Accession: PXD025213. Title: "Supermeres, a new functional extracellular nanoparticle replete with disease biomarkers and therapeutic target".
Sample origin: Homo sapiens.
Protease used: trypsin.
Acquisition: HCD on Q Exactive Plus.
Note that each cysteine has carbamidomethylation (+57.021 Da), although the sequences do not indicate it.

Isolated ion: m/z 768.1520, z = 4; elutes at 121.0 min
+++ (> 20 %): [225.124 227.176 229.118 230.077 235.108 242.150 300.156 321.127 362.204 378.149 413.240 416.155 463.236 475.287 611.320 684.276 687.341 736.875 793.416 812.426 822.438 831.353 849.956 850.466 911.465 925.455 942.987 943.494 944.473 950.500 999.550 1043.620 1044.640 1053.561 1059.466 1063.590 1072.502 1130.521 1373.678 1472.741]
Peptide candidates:
1) IQPGSQQADFLDALIVSM(+15.99)DVIQHETIGK [90%]
Modified residues: oxidation on M18
Formula: C134H217N35O45S
Calculated monoisotopic mass: 3068.5489 Da
Mass error: +9.8 ppm
Explained intensity: 52%
Backbone bonds with an ion: 10 of 27
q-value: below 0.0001
Protein match: X-ray repair cross-complementing protein 5 (XRCC5, P13010)
Protein positions: 98-125
Protein's organism: Homo sapiens
Residues whose order the peaks leave open: I1-Q2, P3-Q6, Q7-D9, D12-A13, S17-I21, Q22-K28
Fragment matches:
- y(7), 812.426
- y(12), 1373.678
- y(12)^2+, 687.341
- y(13), 1472.741
- y(13)^2+, 736.875
- y(14)^2+, 793.416
- y(15)^2+, 849.956
- y(17)^2+, 942.987
- y(18)^2+, 999.550
- y(26)^3+, 943.494
- b(2), 242.150
- b(6), 611.320
- b(9), 925.455
- b(10), 1072.502
- b(2)-17, 225.124
- internal LI, 227.176
- internal LD, 229.118
- internal LDA, 300.156
- internal LDAL, 413.240